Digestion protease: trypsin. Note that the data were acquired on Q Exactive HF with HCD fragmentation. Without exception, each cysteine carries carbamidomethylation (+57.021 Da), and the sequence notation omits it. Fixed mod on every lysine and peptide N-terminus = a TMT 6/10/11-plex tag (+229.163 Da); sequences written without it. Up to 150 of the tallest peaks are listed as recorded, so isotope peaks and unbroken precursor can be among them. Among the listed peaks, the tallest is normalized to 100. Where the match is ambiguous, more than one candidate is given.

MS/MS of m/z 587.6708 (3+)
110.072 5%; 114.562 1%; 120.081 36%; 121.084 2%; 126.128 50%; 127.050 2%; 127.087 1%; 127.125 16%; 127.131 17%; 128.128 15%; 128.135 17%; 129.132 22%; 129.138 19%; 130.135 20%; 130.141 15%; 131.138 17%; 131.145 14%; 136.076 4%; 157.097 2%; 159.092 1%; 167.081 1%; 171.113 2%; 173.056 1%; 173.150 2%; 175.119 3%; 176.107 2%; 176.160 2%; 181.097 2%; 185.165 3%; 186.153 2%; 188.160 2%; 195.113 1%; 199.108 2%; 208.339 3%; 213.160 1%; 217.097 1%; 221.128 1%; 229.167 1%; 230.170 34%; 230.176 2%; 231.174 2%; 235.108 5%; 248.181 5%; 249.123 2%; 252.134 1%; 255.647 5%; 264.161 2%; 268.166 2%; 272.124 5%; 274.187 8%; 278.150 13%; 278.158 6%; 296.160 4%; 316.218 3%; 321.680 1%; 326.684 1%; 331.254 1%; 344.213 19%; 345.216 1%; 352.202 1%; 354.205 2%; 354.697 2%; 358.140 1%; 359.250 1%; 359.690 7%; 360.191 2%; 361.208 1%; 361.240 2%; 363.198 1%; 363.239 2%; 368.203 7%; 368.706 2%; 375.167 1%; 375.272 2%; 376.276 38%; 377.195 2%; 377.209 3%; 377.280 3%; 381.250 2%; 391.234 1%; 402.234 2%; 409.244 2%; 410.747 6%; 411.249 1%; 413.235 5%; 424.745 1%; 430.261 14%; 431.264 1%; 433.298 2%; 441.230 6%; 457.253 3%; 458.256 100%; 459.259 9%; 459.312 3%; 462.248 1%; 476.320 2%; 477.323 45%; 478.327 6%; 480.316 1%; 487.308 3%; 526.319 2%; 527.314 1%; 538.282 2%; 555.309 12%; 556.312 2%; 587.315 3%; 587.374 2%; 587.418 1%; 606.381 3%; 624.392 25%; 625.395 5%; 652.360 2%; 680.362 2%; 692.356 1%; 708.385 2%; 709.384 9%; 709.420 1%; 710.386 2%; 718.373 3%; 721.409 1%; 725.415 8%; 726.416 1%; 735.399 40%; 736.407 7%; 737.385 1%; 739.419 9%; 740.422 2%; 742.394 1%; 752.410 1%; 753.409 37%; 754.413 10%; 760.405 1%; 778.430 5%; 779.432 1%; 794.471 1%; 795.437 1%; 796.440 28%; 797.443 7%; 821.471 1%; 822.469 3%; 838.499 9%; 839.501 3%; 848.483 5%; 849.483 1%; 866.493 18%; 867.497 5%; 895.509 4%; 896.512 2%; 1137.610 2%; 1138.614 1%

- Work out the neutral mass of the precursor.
  1759.991 Da, where the mass equals 3 times (m/z − 1.00728).

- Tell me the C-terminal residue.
  K, that is, lysine.

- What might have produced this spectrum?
  NNPPTLVGDFTK
Probability correct: 0.99

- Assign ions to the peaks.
  376.276,y1 +K
477.323,y2 +T
624.392,y3 +F
739.419,y4 +D
796.440,y5 +G
895.509,y6 +V
344.213,b1 +N
458.256,b2 +N
555.309,b3 +P
652.360,b4 +P
753.409,b5 +T
866.493,b6 +L
1137.610,b9 +VGD
359.250,y1-NH3
459.312,y2-H2O
606.381,y3-H2O
721.409,y4-H2O
361.208,y4-H2O 2+
778.430,y5-H2O
441.230,b2-NH3
538.282,b3-NH3
735.399,b5-H2O
848.483,b6-H2O
316.218,a1
430.261,a2
527.314,a3
725.415,a5
838.499,a6
157.097,internal-VG
171.113,internal-PT-CO
173.056,internal-GD
181.097,internal-PT-H2O
185.165,internal-LV-CO
195.113,internal-PP
199.108,internal-PT
213.160,internal-LV
221.128,internal-FT-CO
249.123,internal-FT
272.124,internal-VGD
278.150,internal-PPT-H2O
296.160,internal-PPT
409.244,internal-PPTL
120.081,F immonium
230.170,whole tag
126.128,reporter ion
127.125,reporter ion
127.131,reporter ion
128.128,reporter ion
128.135,reporter ion
129.132,reporter ion
129.138,reporter ion
130.135,reporter ion
130.141,reporter ion
131.138,reporter ion
131.145,reporter ion
121.084,F immonium isotope
231.174,whole tag isotope
345.216,b1 isotope
377.280,y1 isotope
431.264,a2 isotope
459.259,b2 isotope
478.327,y2 isotope
556.312,b3 isotope
625.395,y3 isotope
726.416,a5 isotope
736.407,b5-H2O isotope
740.422,y4 isotope
754.413,b5 isotope
779.432,y5-H2O isotope
797.443,y5 isotope
839.501,a6 isotope
849.483,b6-H2O isotope
867.497,b6 isotope
896.512,y6 isotope
1138.614,b9 isotope

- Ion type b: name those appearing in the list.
  b1, b2, b3, b4, b5, b6 and b9.

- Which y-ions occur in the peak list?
  y1, y2, y3, y4, y5 and y6.

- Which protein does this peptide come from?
  Serine/threonine-protein kinase 26 (STK26, Q9P289), residues 234 to 245.